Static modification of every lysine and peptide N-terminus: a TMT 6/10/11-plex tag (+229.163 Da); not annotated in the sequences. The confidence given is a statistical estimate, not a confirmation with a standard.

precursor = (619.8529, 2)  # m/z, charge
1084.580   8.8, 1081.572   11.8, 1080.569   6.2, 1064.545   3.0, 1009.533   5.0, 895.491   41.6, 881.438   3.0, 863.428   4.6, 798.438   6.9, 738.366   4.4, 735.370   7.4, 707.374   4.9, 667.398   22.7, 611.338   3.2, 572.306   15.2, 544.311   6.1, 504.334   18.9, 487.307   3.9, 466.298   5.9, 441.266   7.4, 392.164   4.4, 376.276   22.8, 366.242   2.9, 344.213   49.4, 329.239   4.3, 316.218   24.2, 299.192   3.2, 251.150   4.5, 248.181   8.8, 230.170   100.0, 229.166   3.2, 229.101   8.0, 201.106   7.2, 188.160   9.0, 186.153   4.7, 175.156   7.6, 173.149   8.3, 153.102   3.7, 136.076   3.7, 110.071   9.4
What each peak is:
230.170,intact tag
316.218,a1
344.213,b1
376.276,y1
441.266,b2
611.338,p-NH3(2+)
798.438,y5
863.428,b6
895.491,y6
Likeliest peptide: NPAFM[+15.9949]GK (confidence 0.80); or anything else (confidence 0.20)

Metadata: The analysed material came from Homo sapiens. Conditions of this sample: strain: HUDEP2; material: cells; mixed conditions: wild type and HBB knockout. Enzyme: trypsin. Spectra were acquired by HCD fragmentation; the instrument was LTQ Orbitrap.